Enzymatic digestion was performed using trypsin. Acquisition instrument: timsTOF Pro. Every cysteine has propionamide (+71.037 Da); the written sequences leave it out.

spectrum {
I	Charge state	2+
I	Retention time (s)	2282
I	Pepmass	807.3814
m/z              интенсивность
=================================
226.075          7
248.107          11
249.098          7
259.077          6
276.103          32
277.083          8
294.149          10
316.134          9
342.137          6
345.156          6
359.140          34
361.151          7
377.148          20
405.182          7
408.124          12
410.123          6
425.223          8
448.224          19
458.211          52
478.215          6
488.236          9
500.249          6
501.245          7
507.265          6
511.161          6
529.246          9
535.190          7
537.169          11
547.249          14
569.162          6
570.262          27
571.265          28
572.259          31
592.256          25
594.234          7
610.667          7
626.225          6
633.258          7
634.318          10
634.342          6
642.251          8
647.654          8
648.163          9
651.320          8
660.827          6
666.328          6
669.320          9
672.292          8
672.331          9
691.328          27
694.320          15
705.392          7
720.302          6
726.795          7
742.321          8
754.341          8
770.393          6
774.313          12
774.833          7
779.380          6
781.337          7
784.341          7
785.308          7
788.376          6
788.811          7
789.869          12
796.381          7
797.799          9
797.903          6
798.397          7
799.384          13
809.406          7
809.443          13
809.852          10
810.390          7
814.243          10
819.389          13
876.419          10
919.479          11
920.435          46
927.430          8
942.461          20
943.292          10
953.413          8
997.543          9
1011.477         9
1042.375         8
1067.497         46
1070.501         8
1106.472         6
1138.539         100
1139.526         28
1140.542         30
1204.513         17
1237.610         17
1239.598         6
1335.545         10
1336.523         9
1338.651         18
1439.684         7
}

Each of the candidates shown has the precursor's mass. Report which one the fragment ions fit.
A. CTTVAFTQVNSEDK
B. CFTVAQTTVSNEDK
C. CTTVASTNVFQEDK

It is A, CTTVAFTQVNSEDK. b and y ion matches: 14 for A, 3 for B and 8 for C.

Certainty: 0.99
Annotated peaks: a2 248.107 | b2 276.103 | b3-H2O 359.140 | b3 377.148 | b4-H2O 458.211 | y4 478.215 | b5-H2O 529.246 | b5 547.249 | y5 592.256 | y12-H2O++ 660.827 | a6 666.328 | y6 691.328 | b6 694.320 | y7 819.389 | y8 920.435 | y9 1067.497 | y10 1138.539 | y11 1237.610 | y12 1338.651 | y13 1439.684